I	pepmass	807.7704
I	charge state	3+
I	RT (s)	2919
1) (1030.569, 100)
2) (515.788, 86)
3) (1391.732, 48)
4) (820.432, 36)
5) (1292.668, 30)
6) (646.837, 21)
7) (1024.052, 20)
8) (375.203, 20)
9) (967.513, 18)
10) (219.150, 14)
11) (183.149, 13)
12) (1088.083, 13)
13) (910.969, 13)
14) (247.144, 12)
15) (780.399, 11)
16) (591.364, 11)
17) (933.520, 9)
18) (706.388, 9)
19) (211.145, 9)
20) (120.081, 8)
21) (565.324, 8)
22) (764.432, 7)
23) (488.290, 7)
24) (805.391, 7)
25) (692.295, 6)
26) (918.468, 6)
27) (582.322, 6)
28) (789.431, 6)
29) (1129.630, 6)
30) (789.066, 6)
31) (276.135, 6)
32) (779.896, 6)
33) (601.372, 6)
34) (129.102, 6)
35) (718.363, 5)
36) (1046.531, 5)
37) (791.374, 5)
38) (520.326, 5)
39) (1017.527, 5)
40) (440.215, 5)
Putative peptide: VFQILYRNEEVPINDAVVFR - 99%
Formula: C112H173N29O31
Precursor error: +1.7 ppm
Neutral mass: 2420.289 Da
Stretches of unproven order: V1-F2, R7-E10, V17-R20
Matched peaks: 1030.569 (y(9)), 515.788 (y(9)^2), 1391.732 (b(11)), 820.432 (y(7)), 1292.668 (b(10)), 646.837 (b(10)^2), 1024.052 (y(17)^2), 375.203 (b(3)), 967.513 (y(16)^2), 219.150 (a(2)), 183.149 (internal PI-CO), 1088.083 (y(18)^2), 910.969 (y(15)^2), 247.144 (b(2)), 591.364 (y(5)), 933.520 (y(8)), 706.388 (y(6)), 211.145 (internal PI), 120.081 (imm F), 565.324 (y(10)^2), 764.432 (b(6)), 488.290 (b(4)), 1129.630 (y(10)), 276.135 (internal FQ), 601.372 (b(5)), 520.326 (y(4)), 440.215 (internal PIND)

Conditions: Conditions of this sample: run type: standard. Note that fragmentation was by HCD. These are synthetic peptides, not a digest.